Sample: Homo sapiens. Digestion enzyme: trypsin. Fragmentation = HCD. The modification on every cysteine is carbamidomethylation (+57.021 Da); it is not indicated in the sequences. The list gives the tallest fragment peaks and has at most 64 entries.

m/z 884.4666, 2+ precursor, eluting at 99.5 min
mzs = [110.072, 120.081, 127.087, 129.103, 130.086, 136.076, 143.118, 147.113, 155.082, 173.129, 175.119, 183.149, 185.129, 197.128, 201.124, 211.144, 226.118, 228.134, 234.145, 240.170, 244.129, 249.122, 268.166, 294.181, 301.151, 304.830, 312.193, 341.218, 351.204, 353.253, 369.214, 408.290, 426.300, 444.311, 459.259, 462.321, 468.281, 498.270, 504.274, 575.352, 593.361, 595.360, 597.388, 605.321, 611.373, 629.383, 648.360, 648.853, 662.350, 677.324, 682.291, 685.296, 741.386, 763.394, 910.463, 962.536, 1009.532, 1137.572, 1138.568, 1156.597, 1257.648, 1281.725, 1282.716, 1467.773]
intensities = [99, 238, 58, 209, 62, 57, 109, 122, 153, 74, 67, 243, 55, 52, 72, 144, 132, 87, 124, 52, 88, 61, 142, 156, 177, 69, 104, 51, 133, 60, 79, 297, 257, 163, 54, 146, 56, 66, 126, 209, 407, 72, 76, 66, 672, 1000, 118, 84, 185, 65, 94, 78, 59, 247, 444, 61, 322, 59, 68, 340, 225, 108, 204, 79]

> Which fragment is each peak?
147.11 = y1; 234.15 = y2; 504.27 = y5; 605.32 = y6; 662.35 = y7; 763.39 = y8; 910.46 = y9; 1009.53 = y10; 1156.60 = y11; 1257.65 = y12; 1467.77 = y14; 244.13 = b2; 301.15 = b3; 129.10 = y1-18; 130.09 = y1-17; 226.12 = b2-18; 741.39 = b7-18; 268.17 = internal IGP; 294.18 = internal PLT-18; 312.19 = internal PLT; 369.21 = internal GPLT; 459.26 = internal PLTF; 120.08 = immonium F

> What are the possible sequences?
[Carbamyl]-SIGPLTFVFTGTGNVSK
Certainty: 99%